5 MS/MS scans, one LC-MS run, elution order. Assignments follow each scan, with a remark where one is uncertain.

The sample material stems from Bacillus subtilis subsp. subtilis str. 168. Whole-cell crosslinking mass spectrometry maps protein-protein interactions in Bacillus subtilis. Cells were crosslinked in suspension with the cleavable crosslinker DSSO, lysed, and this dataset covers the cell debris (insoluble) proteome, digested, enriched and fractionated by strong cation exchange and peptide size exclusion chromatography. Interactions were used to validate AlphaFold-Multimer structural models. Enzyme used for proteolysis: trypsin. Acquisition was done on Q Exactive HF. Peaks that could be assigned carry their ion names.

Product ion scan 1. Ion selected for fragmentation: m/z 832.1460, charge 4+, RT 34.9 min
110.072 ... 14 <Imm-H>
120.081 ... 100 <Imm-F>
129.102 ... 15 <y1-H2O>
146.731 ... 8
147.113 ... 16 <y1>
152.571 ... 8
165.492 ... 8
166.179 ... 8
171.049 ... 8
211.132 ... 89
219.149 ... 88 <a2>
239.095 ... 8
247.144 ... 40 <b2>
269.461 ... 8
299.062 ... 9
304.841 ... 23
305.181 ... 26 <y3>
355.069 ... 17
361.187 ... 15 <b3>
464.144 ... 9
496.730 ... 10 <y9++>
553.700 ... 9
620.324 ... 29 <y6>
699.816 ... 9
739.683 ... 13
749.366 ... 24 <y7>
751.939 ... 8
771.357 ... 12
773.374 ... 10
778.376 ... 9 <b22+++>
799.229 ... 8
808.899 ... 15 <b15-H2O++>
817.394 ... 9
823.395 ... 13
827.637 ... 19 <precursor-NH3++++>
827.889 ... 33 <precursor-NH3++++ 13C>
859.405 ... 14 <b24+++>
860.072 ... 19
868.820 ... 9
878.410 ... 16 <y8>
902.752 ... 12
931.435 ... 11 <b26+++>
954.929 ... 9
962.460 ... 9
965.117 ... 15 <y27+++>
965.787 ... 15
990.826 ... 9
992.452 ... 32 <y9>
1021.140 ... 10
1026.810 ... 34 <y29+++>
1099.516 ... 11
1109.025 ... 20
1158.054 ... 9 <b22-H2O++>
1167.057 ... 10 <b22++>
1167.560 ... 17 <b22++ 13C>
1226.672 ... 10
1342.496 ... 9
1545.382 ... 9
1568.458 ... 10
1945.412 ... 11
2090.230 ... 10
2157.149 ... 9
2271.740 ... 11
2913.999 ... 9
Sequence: FVNATGLEN(+0.98)KDLHGHQPEGTSVNEESEVSAK picked at isotope +1
Estimated confidence: 50%
Other possibilities: FVNATGLENKDLHGHQ(+0.98)PEGTSVNEESEVSAK picked at isotope +1, probability 35%; something else, probability 15%

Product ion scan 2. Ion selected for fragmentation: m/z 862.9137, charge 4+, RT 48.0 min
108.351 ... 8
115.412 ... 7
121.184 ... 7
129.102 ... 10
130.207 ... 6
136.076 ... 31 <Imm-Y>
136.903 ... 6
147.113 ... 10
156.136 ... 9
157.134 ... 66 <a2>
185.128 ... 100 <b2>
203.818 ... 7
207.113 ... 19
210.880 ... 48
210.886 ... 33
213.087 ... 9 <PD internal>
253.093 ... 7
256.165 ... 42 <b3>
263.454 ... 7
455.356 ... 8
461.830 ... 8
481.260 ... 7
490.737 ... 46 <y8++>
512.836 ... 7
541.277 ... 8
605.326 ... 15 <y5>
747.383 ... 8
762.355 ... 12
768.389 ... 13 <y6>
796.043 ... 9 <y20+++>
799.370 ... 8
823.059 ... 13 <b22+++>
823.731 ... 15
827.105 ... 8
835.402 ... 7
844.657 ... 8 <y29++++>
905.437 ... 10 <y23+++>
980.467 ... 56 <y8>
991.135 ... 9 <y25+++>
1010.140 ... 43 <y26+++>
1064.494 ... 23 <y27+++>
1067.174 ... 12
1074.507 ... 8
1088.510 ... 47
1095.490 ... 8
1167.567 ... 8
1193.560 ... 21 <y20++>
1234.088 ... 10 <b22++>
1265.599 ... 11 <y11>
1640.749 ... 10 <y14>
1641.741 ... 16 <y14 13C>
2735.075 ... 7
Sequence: ALAYGEQTNIPHHM(+15.99)VKPYDGEVPDYTESLR picked at isotope +2
Estimated confidence: 85%
Other possibilities: something else, probability 15%
Matched intensity: 60%; Backbone bonds with an ion: 12 of 29; Order taken from the database: E6-Q7, T8-I10, P11-K16, P17-D19, G20-V22, P23-D24, T26-R30

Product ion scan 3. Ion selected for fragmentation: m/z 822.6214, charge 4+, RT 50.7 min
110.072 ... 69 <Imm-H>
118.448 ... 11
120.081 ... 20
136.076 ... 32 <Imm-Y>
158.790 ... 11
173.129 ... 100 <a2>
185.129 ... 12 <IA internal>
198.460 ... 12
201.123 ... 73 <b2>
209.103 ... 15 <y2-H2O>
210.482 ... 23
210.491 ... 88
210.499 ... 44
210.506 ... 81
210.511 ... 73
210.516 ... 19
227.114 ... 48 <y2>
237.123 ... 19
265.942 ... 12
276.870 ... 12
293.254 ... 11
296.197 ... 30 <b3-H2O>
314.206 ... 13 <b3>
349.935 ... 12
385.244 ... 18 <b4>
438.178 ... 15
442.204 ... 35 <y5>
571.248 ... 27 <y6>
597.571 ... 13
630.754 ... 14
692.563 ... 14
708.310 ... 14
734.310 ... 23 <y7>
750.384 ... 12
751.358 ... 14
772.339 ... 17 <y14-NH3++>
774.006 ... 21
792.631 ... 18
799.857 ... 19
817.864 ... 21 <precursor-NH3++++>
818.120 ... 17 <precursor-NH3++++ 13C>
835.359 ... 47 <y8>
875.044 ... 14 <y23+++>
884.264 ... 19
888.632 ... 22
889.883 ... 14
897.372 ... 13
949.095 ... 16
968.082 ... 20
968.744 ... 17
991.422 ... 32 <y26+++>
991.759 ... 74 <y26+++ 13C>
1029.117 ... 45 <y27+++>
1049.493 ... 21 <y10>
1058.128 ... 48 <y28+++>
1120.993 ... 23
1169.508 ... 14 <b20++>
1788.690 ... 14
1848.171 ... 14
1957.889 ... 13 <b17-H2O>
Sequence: ISIAYDMHVGDEQEHLHNM(+15.99)TITYEGGTHA picked at isotope +2
Estimated confidence: 50%
Other possibilities: ISIAYDM(+15.99)HVGDEQEHLHNMTITYEGGTHA picked at isotope +2, probability 40%

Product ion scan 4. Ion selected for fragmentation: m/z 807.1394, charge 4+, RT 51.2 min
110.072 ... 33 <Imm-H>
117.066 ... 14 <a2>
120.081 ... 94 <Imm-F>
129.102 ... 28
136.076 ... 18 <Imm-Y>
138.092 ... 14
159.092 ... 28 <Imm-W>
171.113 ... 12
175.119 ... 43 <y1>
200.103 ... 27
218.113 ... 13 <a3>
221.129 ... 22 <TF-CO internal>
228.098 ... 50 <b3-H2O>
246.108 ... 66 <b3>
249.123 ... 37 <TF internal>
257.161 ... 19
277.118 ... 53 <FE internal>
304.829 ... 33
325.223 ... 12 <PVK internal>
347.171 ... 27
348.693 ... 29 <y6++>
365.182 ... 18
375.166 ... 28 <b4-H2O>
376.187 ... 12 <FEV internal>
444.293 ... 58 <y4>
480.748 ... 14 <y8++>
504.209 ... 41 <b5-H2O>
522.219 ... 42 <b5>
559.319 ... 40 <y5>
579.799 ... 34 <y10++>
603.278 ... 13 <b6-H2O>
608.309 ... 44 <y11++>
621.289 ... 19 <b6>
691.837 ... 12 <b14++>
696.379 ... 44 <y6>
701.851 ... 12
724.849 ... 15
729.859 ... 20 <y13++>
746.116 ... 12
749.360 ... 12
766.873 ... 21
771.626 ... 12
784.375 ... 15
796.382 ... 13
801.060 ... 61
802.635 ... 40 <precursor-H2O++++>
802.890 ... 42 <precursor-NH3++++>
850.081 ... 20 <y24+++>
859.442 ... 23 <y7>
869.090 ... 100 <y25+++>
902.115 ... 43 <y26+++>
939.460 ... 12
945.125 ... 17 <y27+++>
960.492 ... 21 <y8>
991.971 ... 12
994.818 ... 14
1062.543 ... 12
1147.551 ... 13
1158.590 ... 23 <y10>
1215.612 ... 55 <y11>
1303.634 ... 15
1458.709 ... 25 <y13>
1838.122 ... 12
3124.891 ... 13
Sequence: SGTFEVGGAPVKDHNN(+0.98)GVGWGPTTYHDGVLR
Estimated confidence: 65%
Other possibilities: SGTFEVGGAPVKDHN(+0.98)NGVGWGPTTYHDGVLR, probability 30%

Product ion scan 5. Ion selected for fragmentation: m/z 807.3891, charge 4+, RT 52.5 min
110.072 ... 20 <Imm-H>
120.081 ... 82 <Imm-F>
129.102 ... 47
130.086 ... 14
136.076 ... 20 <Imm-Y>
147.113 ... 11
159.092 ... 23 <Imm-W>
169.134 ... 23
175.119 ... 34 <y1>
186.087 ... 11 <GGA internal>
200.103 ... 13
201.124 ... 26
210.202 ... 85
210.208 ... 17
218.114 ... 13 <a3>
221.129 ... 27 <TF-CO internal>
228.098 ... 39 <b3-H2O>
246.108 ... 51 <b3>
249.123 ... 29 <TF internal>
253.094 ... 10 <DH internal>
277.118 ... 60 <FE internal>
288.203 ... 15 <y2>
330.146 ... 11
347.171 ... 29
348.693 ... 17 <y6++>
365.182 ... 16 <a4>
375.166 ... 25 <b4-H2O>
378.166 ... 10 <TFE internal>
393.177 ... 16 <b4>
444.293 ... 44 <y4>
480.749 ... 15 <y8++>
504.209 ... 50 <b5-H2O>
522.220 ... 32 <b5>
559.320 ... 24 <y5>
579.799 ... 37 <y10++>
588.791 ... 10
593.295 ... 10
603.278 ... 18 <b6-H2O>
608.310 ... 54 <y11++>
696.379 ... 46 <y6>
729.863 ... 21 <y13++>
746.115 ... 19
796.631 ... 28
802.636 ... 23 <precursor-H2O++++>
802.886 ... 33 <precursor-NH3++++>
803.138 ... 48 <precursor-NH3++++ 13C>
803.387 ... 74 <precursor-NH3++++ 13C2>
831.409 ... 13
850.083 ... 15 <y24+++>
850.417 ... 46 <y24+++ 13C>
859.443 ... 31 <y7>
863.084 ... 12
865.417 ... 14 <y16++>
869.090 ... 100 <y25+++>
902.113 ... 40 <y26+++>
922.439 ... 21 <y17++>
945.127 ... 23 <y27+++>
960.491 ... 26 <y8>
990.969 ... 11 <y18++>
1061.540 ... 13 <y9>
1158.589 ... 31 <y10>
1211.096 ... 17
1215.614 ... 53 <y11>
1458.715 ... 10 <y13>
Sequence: SGTFEVGGAPVKDHNN(+0.98)GVGWGPTTYHDGVLR picked at isotope +1
Estimated confidence: 85%
Other possibilities: something else, probability 15%
Matched intensity: 79%; Backbone bonds with an ion: 19 of 30; Order taken from the database: S1-T3, G8-D13, N16-V18, G19-W20, G28-V29